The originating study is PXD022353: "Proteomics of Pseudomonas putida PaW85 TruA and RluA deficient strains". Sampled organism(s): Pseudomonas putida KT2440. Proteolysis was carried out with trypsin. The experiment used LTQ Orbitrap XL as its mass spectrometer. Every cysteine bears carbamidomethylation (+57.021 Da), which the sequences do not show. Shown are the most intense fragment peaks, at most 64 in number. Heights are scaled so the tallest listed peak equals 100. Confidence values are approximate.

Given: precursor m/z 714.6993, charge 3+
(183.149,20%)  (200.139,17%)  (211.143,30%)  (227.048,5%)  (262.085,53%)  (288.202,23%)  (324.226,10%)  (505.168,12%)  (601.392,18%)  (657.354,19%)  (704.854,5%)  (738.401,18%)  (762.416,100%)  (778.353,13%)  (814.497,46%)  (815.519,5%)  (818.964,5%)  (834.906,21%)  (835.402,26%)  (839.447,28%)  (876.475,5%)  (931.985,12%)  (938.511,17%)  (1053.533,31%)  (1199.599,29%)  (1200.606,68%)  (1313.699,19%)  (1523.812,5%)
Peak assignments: {"762.416": "y13 2+", "1200.606": "y10", "262.085": "b2", "1053.533": "y9", "211.143": "LP internal", "839.447": "y7", "183.149": "LP-CO internal", "657.354": "y11 2+", "1313.699": "y11", "738.401": "y6", "938.511": "y8", "931.985": "y16-NH3 2+", "505.168": "b4", "324.226": "LPI internal", "876.475": "y15 2+", "1523.812": "y13", "818.964": "y14 2+"}
Top candidate: TCQDLPIIFDVTHALQNR as its M+1 isotope (prob. 90%)
Calculated monoisotopic mass: 2140.0735 Da
Intensity explained: 68%
Observed mass: 2141.076 Da (M+1 peak)
Residues the ladder does not order: T1-C2, P6-I7, H13-R18